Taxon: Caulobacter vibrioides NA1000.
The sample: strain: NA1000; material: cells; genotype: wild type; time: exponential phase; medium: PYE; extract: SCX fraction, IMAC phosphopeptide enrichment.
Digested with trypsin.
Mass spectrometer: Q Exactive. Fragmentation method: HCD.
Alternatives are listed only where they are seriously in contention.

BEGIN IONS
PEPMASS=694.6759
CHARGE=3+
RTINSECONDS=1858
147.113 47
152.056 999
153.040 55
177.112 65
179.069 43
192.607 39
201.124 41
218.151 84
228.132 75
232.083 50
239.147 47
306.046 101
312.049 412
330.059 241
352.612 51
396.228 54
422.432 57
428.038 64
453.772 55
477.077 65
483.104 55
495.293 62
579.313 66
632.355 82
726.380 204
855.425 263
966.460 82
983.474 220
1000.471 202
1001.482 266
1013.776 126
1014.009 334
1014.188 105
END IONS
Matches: {"GPIQVFEGGDVQEFDFVAK": "99%"}
Calculated monoisotopic mass: 2081.0106 Da; Bond coverage: 9 of 18; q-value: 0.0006; Protein match: Methylcrotonyl-CoA carboxylase biotin-containing subunit (CCNA_02250, A0A0H3C9X8); Position in protein: 552-570; Organism: Caulobacter vibrioides
Assignments: y1 147.113, y2-NH3 201.124, y2 218.151, b4 396.228, b5 495.293, y5 579.313, y6 726.380, y7 855.425, y8-NH3 966.460, y8 983.474, b10 1000.471